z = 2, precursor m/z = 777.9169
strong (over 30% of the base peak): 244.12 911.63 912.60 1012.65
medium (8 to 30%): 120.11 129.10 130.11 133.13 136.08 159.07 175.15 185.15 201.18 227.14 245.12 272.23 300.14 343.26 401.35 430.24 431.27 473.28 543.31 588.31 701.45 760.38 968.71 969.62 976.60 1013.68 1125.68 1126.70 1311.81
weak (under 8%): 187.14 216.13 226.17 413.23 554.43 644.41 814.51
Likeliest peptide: DQWLTPLLDGQIR (99%)
Mods: none
Formula: C70H111N19O21
Backbone bonds with an ion: 9 of 12
Measured neutral mass: 1553.819 Da
Peak assignments:
175.15 → y_1+
473.28 → y_4+
588.31 → y_5+
701.45 → y_6+
814.51 → y_7+
911.63 → y_8+
1012.65 → y_9+
1125.68 → y_10+
1311.81 → y_11+
244.12 → b_2+
430.24 → b_3+
543.31 → b_4+
644.41 → b_5+
554.43 → y_10-H2O++
226.17 → b_2-H2O+
227.14 → b_2-NH3+
413.23 → b_3-NH3+
216.13 → a_2+
159.07 → Imm-W
431.27 → b_3+ M+1
912.60 → y_8+ M+1
1013.68 → y_9+ M+1
1126.70 → y_10+ M+1

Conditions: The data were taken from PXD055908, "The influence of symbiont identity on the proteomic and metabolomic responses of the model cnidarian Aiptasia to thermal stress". Material from Exaiptasia diaphana was analysed. The sample was digested using trypsin. Spectra were recorded on Orbitrap Fusion Lumos using HCD fragmentation. MS2 resolution: low (0.5 m/z tolerance).